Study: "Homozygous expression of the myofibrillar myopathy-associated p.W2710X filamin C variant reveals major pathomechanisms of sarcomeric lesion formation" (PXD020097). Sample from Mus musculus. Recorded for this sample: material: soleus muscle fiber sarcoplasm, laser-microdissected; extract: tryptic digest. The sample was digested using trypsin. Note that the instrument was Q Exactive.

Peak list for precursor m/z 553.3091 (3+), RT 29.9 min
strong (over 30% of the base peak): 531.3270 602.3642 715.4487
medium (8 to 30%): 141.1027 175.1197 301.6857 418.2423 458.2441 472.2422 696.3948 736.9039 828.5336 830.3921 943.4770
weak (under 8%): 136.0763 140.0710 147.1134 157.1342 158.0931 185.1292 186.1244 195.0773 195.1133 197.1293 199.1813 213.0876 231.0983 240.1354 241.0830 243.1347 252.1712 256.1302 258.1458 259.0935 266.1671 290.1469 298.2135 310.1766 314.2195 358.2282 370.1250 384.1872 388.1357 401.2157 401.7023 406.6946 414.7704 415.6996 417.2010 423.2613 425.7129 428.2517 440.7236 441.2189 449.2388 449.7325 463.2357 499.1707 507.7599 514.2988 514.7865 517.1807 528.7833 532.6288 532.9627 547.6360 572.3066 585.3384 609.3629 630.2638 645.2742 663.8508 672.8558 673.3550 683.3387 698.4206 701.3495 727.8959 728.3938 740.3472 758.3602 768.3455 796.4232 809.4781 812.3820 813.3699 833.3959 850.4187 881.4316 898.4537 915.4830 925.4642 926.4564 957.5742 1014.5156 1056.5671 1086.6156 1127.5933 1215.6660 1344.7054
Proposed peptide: KGC[Carbamidomethyl]LWANLLARIDK 0.75
Identified fragments: y1+ (147.1134), y4+ (531.3270), y4++ (266.1671), y5+ (602.3642), y5++ (301.6857), y6+ (715.4487), y6++ (358.2282), y7+ (828.5336), y7++ (414.7704), y12++ (736.9039), b2+ (186.1244), b7++ (415.6996), b8+ (943.4770), b8++ (472.2422), b9+ (1056.5671), b9++ (528.7833), y4-NH3+ (514.2988), y5-NH3+ (585.3384), y6-NH3+ (698.4206), y12-H2O++ (727.8959), y12-NH3++ (728.3938), b7-NH3+ (813.3699), b7-H2O++ (406.6946), b8-NH3+ (926.4564), p-NH3+++ (547.6360), int(LA-CO) (157.1342), int(LA) (185.1292), int(LLA) (298.2135)
Probably mixed in: VKHNQENISSVLYK (3+), giving y2+ (310.1766), y3+ (423.2613), y5+ (609.3629), y6+ (696.3948), y7+ (809.4781), b7+ (850.4187)